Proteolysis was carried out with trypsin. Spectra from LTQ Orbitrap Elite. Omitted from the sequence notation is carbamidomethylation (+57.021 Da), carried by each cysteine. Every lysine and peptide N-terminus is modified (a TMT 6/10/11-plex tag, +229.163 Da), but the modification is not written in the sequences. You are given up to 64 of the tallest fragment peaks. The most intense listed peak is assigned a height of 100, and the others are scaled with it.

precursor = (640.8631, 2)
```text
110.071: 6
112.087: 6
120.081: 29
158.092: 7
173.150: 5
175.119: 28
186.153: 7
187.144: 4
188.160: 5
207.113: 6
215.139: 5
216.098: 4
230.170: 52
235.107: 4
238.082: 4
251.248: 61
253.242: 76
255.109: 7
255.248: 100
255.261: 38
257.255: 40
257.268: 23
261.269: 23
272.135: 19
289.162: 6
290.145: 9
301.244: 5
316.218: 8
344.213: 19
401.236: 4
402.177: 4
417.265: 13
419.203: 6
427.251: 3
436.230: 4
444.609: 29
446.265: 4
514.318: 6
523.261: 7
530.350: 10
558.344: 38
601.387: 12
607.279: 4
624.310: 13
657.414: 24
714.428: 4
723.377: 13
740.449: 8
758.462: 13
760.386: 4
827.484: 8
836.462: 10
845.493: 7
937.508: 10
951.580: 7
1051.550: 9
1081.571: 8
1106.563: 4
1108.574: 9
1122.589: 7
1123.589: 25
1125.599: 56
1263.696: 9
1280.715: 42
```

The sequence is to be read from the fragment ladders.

The precursor at m/z 640.8631, charge 2+, has a neutral mass of 1279.712 Da.

y ladder from the C-terminus, baseline water + proton = 19.018:
y1 175.119: +156.101 = R
y2 289.162: +114.043 = N
y3 436.230: +147.068 = F
y4 523.261: +87.031 = S
y5 624.310: +101.049 = T
y6 723.377: +99.067 = V
y7 836.462: +113.085 = L/I
y8 937.508: +101.046 = T
Gap between the last y ion and the whole peptide (MH+): 343.21 = N with the terminal +229.16

The b series goes from the N-terminus, and its starting value is a proton (1.007):
b1 344.213: +343.206 = N with the terminal +229.16
b3 558.344: +214.131 = a gap consistent with L/I + T
b4 657.414: +99.070 = V
b5 758.462: +101.048 = T
b6 845.493: +87.031 = S
What remains between the final b ion and the whole peptide (MH+, less water)? 417.22 = an unassigned stretch

The peptide comes out as NTIVTSFNR, calculated mass 1279.709 Da. Note that the steps do not separate L from I.

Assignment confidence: 0.99
Ions assigned:
intact tag	230.170
precursor	1280.715
b3	558.344
immonium F	120.081
y1	175.119
b4	657.414
b1	344.213
y2-NH3	272.135
y6	723.377
a2	417.265
b5	758.462
y5	624.310
y7	836.462
y8	937.508
a3	530.350
a1	316.218
b6-H2O	827.484
b5-H2O	740.449
b6	845.493
y1-NH3	158.092
y4	523.261
immonium R-NH3	112.087
y3-NH3	419.203
y2	289.162
y3	436.230
y5-NH3	607.279
b2-H2O	427.251